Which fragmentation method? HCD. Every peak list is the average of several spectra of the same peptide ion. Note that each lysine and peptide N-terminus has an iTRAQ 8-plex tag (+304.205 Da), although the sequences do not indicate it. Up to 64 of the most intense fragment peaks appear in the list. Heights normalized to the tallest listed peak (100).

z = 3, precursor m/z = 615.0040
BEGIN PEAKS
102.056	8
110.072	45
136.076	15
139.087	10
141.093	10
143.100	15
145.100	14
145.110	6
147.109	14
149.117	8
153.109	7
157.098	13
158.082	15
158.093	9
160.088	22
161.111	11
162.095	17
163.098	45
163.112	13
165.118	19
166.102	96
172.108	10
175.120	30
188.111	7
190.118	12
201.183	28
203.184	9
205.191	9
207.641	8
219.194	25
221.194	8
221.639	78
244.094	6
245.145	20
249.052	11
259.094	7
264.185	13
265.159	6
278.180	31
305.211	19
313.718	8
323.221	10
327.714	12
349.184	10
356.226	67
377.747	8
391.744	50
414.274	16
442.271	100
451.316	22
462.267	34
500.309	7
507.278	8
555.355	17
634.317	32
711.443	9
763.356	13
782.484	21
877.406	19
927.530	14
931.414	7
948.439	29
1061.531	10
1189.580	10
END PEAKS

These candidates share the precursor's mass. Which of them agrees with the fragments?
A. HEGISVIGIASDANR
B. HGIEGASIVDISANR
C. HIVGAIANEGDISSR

C, peptide HIVGAIANEGDISSR.

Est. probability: 99%
Assignments: 102.06 -> immonium E, 110.07 -> immonium H, 157.10 -> internal VG, 158.09 -> y1-17, 175.12 -> y1, 221.64 -> b1^2, 244.09 -> internal NE, 278.18 -> b2^2, 305.21 -> cleaved tag, 327.71 -> b3^2, 349.18 -> y3, 356.23 -> b4^2, 391.74 -> b5^2, 414.27 -> a1, 442.27 -> b1, 462.27 -> y4, 555.36 -> b2, 634.32 -> y6, 711.44 -> b4, 763.36 -> y7, 782.48 -> b5, 877.41 -> y8, 931.41 -> y9-17, 948.44 -> y9, 1061.53 -> y10, 1189.58 -> y12